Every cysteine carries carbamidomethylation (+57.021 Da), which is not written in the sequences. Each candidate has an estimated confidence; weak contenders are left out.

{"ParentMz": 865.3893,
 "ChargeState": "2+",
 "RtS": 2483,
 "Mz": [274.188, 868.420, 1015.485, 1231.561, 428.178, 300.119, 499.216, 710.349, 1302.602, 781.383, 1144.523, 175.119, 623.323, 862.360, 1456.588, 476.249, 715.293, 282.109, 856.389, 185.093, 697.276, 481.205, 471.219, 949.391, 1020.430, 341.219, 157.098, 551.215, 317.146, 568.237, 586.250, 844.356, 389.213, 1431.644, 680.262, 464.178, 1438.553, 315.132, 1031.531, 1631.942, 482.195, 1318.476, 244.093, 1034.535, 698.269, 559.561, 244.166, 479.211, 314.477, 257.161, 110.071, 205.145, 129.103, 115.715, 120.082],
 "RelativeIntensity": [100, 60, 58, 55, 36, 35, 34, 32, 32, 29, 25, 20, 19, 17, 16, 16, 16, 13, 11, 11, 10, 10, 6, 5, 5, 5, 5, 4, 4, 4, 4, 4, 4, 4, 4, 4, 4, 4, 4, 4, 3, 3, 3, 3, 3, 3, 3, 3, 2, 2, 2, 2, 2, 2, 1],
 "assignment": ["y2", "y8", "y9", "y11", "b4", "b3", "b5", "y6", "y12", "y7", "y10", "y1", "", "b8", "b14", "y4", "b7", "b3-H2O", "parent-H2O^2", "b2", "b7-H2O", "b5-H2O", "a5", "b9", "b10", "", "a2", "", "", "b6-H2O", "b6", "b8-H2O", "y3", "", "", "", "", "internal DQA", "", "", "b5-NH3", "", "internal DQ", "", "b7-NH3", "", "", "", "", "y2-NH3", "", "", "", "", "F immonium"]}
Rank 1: PSDQASEFSASFSDVR (99%)
Formula: C73H108N20O29
Calculated mass: 1728.7591 Da
Share of listed intensity explained: 90%
Bond coverage: 13 of 15
From protein: Lariat debranching enzyme (DBR1, Q9UK59)
Residues: 454-469
Species: Homo sapiens
Measured neutral mass: 1728.764 Da
Order taken from the database: P1-S2, S11-F12

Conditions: Sample: Homo sapiens. Spectra were acquired by HCD fragmentation.